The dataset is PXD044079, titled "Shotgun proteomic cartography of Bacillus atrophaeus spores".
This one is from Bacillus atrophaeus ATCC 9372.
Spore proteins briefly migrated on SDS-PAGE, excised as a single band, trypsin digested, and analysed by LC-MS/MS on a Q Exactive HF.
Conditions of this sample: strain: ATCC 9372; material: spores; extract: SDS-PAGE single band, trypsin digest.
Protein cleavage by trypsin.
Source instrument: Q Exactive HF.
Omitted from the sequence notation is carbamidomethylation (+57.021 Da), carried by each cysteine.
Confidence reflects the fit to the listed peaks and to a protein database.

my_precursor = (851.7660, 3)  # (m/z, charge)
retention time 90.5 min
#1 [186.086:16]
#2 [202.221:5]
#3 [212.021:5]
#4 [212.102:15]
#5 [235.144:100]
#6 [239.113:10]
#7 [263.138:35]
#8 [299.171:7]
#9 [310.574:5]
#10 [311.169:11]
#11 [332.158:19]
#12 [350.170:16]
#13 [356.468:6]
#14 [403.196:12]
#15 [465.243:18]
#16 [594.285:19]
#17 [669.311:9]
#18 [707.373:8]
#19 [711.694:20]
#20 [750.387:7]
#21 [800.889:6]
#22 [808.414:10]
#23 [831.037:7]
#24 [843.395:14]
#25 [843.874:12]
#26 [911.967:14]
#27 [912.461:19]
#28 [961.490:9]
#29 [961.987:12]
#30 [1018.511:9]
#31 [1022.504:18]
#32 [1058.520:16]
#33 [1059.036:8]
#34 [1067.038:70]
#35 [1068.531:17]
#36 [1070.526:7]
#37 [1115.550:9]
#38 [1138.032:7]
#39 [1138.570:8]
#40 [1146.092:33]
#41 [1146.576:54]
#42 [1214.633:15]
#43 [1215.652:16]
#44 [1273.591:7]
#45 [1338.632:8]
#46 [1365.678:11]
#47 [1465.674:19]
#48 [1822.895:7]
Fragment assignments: 465.24 y4; 594.29 y5; 707.37 y6; 808.41 y7; 1022.50 y9; 1365.68 y12; 1822.90 y16; 911.97 y16++; 961.49 y17++; 1018.51 y18++; 1067.04 y19++; 1146.09 y21++; 263.14 b2; 350.17 b3; 1058.52 y19-NH3++; 332.16 b3-H2O; 403.20 b4-H2O; 235.14 a2; 212.10 int PN; 311.17 int PNV; 912.46 y16++ isotope; 961.99 y17++ isotope
Shortlist:
#1 YVSAPNVSQELNTKDVTIEGNFK (99%)
Modified residues: none
Molecular formula: C112H177N29O39
Matched intensity: 61%
Backbone bonds with an ion: 12 of 22
Protein: Multifunctional fusion protein (secD, A0ABN3ZG29)
Taxon: Bacillus atrophaeus
Measured neutral mass: 2552.276 Da
Order taken from the database: Y1-V2, S8-L11, N12-K14, D15-V16, G20-K23